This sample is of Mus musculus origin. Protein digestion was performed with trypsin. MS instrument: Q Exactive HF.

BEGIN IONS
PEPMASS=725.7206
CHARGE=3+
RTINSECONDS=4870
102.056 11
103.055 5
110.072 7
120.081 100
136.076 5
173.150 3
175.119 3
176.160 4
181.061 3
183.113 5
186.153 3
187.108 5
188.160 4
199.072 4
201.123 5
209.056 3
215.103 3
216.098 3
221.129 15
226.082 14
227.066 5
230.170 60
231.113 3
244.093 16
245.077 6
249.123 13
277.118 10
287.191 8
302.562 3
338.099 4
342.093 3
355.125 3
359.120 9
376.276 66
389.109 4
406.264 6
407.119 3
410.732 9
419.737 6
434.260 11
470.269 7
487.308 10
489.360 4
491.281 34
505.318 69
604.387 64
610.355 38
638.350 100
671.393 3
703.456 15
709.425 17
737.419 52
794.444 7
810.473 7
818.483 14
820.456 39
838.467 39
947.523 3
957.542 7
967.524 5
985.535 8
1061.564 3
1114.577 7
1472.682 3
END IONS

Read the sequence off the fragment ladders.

Neutral precursor mass: 2174.140 Da, from m/z 725.7206 at charge 3+.

y ladder (C-terminus first), start = water + proton (19.018):
y1 376.276: +357.258 = K(+229.16)
y2 505.318: +129.042 = E
y3 604.387: +99.069 = V
y4 703.456: +99.069 = V
y5 818.483: +115.027 = D
y6 947.523: +129.040 = E
y7 1061.564: +114.041 = N
MH+ minus the last y ion: 1113.58 = unidentified residues

b-ion ladder, read starting at the N-terminus, from a single proton (1.007):
b1 287.191: +286.184 = G with the terminal +229.16
b2 434.260: +147.069 = F
b3 491.281: +57.021 = G
b4 638.350: +147.069 = F
b5 737.419: +99.069 = V
b6 838.467: +101.048 = T
b7 985.535: +147.068 = F
b8 1114.577: +129.042 = E
b(n) 1472.682: +358.105 = unidentified residues

Peptide: (tmt)-GFGFVTFENEDVVEK(tmt) | calculated mass: 2174.130 Da.

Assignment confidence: 0.99
Assignments:
102.056	imm. E
120.081	imm. F
183.113	VT-H2O internal
187.108	DV-CO internal
201.123	VT internal
215.103	DV internal
216.098	EN-CO internal
221.129	TF-CO internal
226.082	EN-H2O internal
227.066	ED-H2O internal
230.170	whole tag
231.113	TF-H2O internal
244.093	EN internal
245.077	ED internal
249.123	TF internal
277.118	FE internal
287.191	b_1
359.120	NED internal
376.276	y_1
406.264	a_2
434.260	b_2
487.308	y_2-H2O
491.281	b_3
505.318	y_2
604.387	y_3
610.355	a_4
638.350	b_4
703.456	y_4
709.425	a_5
737.419	b_5
810.473	a_6
818.483	y_5
820.456	b_6-H2O
838.467	b_6
947.523	y_6
957.542	a_7
967.524	b_7-H2O
985.535	b_7
1061.564	y_7
1114.577	b_8
1472.682	b_11